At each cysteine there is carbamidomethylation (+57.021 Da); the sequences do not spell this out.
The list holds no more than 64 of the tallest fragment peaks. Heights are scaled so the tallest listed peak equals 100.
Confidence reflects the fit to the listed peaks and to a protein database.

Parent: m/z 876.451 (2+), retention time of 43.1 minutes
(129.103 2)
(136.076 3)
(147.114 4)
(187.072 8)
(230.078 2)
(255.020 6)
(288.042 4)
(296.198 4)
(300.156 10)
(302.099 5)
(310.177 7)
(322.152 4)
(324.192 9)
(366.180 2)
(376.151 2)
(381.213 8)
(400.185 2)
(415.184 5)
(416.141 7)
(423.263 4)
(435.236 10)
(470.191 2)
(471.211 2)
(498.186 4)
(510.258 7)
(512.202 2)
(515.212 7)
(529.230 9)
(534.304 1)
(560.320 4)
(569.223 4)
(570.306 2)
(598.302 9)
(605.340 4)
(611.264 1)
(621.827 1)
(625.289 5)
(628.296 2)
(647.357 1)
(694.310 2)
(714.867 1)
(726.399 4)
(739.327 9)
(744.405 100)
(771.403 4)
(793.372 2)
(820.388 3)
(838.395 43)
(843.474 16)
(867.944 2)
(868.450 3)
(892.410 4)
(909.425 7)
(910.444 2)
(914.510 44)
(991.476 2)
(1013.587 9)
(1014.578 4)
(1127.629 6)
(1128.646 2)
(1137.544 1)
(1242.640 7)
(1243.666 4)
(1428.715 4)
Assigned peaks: 147.114 is y1, 310.177 is y2, 423.263 is y3, 560.320 is y4, 647.357 is y5, 744.405 is y6, 843.474 is y7, 914.510 is y8, 1013.587 is y9, 1127.629 is y10, 1242.640 is y11, 621.827 is y11(2+), 1428.715 is y13, 714.867 is y13(2+), 771.403 is y14(2+), 324.192 is b3, 381.213 is b4, 510.258 is b5, 625.289 is b6, 739.327 is b7, 838.395 is b8, 909.425 is b9, 129.103 is y1-H2O, 726.399 is y6-H2O, 820.388 is b8-H2O, 892.410 is b9-NH3, 991.476 is b10-NH3, 296.198 is a3, 867.944 is prec-NH3(2+), 187.072 is internal-GE, 230.078 is internal-DN, 300.156 is internal-IGE, 302.099 is internal-GED, 322.152 is internal-PSH, 400.185 is internal-DNVA, 415.184 is internal-IGED, 416.141 is internal-GEDN, 435.236 is internal-PSHL, 598.302 is internal-PSHLY, 136.076 is immonium Y, 868.450 is prec-NH3(2+) M+1
Best candidate: [-17.0265]-QVIGEDNVAVPSHLYK
Confidence: very high
Molecular formula: C79H122N20O25
Matched intensity: 84%
Bond coverage: 14 of 15
Organism: Homo sapiens
Neutral mass: 1750.887 Da
Order not shown by the fragments: Q1-V2

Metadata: The sample was sourced from Homo sapiens. Fragmentation mode: HCD.